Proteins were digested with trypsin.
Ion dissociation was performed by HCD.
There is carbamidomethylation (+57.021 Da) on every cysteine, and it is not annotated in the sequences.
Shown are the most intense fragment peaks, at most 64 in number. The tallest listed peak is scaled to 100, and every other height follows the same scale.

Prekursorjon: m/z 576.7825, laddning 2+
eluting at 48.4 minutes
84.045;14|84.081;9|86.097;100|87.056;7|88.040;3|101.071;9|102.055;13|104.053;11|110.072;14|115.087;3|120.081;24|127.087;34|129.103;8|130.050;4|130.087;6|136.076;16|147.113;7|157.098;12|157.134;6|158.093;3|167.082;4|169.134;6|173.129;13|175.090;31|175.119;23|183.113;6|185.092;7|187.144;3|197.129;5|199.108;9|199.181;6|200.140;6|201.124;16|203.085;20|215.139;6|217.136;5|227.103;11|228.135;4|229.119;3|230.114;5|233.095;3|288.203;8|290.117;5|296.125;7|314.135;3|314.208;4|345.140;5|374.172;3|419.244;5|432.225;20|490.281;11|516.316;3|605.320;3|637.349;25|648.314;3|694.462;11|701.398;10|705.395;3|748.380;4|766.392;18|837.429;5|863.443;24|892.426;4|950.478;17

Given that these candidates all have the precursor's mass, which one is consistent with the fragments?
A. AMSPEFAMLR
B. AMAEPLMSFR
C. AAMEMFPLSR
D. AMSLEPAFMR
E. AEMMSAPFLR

The answer is A, AMSPEFAMLR. Count the b and y ions that match: 11 for A, 3 for B, 1 for C, 6 for D and 2 for E.

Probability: 99%
Annotated peaks: 84.045 [imm. E-18], 86.097 [imm. L/I], 102.055 [imm. E], 104.053 [imm. M], 120.081 [imm. F], 157.098 [int(SP-28)], 158.093 [y1-17], 167.082 [int(SP-18)], 175.090 [a2], 175.119 [y1], 185.092 [int(SP)], 199.108 [int(PE-28)], 203.085 [b2], 227.103 [int(PE)], 288.203 [y2], 290.117 [b3], 296.125 [int(SPE-18)], 314.135 [int(SPE)], 374.172 [int(PEF)], 419.244 [y3], 432.225 [y7(2+)], 490.281 [y4], 637.349 [y5], 748.380 [y6-18], 766.392 [y6], 863.443 [y7], 950.478 [y8]